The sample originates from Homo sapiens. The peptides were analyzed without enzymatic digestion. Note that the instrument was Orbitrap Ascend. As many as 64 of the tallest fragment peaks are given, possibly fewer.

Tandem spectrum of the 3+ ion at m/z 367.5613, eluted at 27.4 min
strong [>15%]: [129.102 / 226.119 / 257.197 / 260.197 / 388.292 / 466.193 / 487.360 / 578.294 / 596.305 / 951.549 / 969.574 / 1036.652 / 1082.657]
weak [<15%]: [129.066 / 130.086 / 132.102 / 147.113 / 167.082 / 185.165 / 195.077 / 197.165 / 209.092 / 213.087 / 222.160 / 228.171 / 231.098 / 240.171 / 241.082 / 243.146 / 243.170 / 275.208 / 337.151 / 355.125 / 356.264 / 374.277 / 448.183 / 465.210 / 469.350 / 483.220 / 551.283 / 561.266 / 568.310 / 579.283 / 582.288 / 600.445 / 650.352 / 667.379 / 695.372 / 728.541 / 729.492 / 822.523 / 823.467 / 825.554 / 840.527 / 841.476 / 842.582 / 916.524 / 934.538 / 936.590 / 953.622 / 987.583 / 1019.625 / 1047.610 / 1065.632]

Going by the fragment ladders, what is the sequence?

Precursor at m/z 367.5613 and 3+, hence neutral mass 1099.662 Da.

y series, reading in from the C-terminus, initial value water plus a proton (19.018):
y1 132.102: +113.084 = L/I
y2 260.197: +128.095 = K
y3 388.292: +128.095 = K
y4 487.360: +99.068 = V
y5 600.445: +113.085 = L/I
y6 728.541: +128.096 = K
y7 842.582: +114.041 = N
Going from the last y ion to the whole peptide (MH+): 258.09 = a gap consistent with E + E

b fragments, read from the N-terminus, starting with one proton (1.007):
b(n) 841.476: +840.469 = a gap, left open
b(n) 969.574: +128.098 = K
Step from the final b ion to the whole peptide (MH+ - H2O): 113.08 = L/I

These singly charged ions give only part of the sequence: [gap 258.09]NKLVKKL. Any L could be I.

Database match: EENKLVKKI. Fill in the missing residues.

258.09 = EE (calculated 258.085)
Total: 1099.660 Da calculated, 1099.662 Da from the precursor.

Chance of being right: 0.99
Annotated peaks: [(132.102, "y1"), (228.171, "VK internal"), (231.098, "a2"), (241.082, "b2-H2O"), (243.146, "NK internal"), (243.170, "y2-NH3"), (257.197, "KK internal"), (260.197, "y2"), (355.125, "b3-H2O"), (356.264, "y6-NH3^2+"), (388.292, "y3"), (469.350, "y4-H2O"), (483.220, "b4-H2O"), (487.360, "y4"), (596.305, "b5-H2O"), (600.445, "y5"), (695.372, "b6-H2O"), (728.541, "y6"), (823.467, "b7-H2O"), (825.554, "y7-NH3"), (841.476, "b7"), (842.582, "y7"), (953.622, "y8-H2O"), (969.574, "b8")]